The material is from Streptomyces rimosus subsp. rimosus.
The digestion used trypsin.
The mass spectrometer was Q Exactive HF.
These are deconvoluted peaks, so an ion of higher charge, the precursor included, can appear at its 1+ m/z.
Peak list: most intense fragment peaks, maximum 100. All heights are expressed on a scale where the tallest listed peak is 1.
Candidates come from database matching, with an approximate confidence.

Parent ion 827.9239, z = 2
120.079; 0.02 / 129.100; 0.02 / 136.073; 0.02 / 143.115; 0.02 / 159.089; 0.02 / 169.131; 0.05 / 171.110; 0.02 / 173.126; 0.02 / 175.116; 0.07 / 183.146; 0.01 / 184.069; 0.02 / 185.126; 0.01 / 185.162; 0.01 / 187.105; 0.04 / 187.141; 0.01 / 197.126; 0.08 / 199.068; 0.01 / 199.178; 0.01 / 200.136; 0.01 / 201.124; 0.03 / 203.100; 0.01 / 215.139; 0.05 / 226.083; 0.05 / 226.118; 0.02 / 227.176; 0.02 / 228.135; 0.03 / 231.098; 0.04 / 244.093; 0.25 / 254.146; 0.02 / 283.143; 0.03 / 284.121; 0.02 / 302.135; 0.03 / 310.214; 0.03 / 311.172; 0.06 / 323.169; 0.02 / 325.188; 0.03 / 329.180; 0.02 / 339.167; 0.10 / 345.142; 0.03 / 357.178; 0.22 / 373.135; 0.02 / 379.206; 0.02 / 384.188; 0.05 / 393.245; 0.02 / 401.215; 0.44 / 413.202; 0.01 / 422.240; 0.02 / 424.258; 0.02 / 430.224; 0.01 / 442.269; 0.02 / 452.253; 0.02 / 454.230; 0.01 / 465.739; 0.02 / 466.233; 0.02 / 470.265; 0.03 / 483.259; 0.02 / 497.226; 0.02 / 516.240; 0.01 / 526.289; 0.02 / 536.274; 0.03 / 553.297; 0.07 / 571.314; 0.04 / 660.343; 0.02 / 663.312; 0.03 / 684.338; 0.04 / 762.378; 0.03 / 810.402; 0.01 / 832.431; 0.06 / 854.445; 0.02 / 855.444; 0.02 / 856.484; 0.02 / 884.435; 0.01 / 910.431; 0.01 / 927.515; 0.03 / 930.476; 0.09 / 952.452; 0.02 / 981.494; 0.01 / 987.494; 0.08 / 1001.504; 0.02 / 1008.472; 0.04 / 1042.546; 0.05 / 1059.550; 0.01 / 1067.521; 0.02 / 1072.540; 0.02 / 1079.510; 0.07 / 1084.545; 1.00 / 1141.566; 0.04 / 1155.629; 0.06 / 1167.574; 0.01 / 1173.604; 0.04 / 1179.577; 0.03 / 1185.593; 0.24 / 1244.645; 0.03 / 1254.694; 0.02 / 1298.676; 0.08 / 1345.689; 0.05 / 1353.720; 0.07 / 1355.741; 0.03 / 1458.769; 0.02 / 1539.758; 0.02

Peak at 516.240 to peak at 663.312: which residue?
The gap is 147.072, which matches phenylalanine (F), residue mass 147.068.

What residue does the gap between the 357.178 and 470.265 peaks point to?
A gap of 113.087 fits leucine or isoleucine (L/I), residue mass 113.084.

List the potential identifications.
- ENLLTPGPAVFDPER, probability 99%

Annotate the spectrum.
401.215 -> y3, 516.240 -> y4, 663.312 -> y5, 762.378 -> y6, 930.476 -> y8, 465.739 -> y8^2, 987.494 -> y9, 1084.545 -> y10, 1185.593 -> y11, 1298.676 -> y12, 244.093 -> b2, 357.178 -> b3, 470.265 -> b4, 571.314 -> b5, 384.188 -> y3-17, 1067.521 -> y10-17, 1167.574 -> y11-18, 226.083 -> b2-18, 339.167 -> b3-18, 452.253 -> b4-18, 553.297 -> b5-18, 329.180 -> a3, 442.269 -> a4, 215.139 -> int. LT, 226.118 -> int. GPA, 227.176 -> int. LL, 228.135 -> int. NL, 325.188 -> int. GPAV, 422.240 -> int. PGPAV, 120.079 -> Imm-F